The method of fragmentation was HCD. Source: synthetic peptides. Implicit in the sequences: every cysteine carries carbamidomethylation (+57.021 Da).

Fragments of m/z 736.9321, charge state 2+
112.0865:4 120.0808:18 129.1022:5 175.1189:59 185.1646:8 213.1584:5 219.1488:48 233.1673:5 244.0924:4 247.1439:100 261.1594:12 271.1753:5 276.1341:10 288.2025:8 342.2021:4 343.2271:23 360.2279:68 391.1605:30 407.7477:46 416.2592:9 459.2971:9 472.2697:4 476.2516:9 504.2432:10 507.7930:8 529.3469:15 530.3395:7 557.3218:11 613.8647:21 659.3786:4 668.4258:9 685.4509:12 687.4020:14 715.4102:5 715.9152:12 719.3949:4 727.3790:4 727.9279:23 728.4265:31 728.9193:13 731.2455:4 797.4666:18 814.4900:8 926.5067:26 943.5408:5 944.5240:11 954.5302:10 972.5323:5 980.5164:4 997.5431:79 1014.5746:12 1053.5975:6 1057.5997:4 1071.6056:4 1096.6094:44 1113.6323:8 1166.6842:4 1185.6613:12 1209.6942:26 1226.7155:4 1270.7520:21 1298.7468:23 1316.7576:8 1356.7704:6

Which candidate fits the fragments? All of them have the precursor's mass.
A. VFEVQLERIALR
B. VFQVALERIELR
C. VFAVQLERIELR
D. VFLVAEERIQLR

D fits best. Matching b and y ions: 8 for A, 11 for B, 11 for C and 25 for D.

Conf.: 0.99
Peak identities:
  112.09 Imm-R-NH3
  120.08 Imm-F
  175.12 y1
  185.16 int. LV-CO
  213.16 int. LV
  219.15 a2
  247.14 b2
  261.16 int. FL
  271.18 y2-NH3
  288.20 y2
  360.23 b3
  407.75 y6^2
  416.26 y3
  459.30 b4
  472.27 y7^2
  507.79 y8^2
  529.35 y4
  530.34 b5
  557.32 y9^2
  613.86 y10^2
  659.38 b6
  668.43 y5-NH3
  685.45 y5
  687.40 y11^2
  727.93 precursor-H2O^2
  728.43 precursor-NH3^2
  797.47 y6-NH3
  814.49 y6
  926.51 b8-H2O
  943.54 y7
  944.52 b8
  997.54 y8-NH3
  1014.57 y8
  1057.60 b9
  1096.61 y9-NH3
  1113.63 y9
  1185.66 b10
  1209.69 y10-NH3
  1226.72 y10
  1270.75 a11
  1298.75 b11
  1356.77 y11-NH3